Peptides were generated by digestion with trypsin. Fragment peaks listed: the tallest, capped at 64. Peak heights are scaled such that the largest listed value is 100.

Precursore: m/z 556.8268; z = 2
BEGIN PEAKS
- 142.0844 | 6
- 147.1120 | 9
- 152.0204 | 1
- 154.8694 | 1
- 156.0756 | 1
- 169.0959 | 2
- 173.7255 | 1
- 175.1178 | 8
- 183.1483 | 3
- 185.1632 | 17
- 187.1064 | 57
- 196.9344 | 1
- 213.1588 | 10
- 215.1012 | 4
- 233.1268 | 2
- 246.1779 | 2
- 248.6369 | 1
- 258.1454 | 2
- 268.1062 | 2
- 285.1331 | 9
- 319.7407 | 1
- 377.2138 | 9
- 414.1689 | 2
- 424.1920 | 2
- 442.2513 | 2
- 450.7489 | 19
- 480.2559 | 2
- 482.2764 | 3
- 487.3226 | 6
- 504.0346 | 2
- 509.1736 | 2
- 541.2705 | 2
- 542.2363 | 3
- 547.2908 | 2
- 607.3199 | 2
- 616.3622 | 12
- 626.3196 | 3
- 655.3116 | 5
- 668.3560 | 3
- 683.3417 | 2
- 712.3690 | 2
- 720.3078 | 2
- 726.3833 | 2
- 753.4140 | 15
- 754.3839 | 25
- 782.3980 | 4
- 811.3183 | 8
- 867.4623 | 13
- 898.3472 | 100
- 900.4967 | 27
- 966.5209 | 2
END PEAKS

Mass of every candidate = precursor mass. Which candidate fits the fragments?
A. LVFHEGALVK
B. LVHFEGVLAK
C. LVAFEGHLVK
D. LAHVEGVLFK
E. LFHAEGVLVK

A
Looking at matched b and y ions, we get 13 for A, 8 for B, 7 for C, 2 for D and 5 for E.

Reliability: 0.99
What each peak is:
  900.4967 y8
  754.3839 b7
  450.7489 y8++
  185.1632 a2
  753.4140 y7
  867.4623 b8
  616.3622 y6
  213.1588 b2
  377.2138 y7++
  147.1120 y1
  487.3226 y5
  626.3196 b5
  966.5209 b9
  726.3833 a7
  683.3417 b6
  246.1779 y2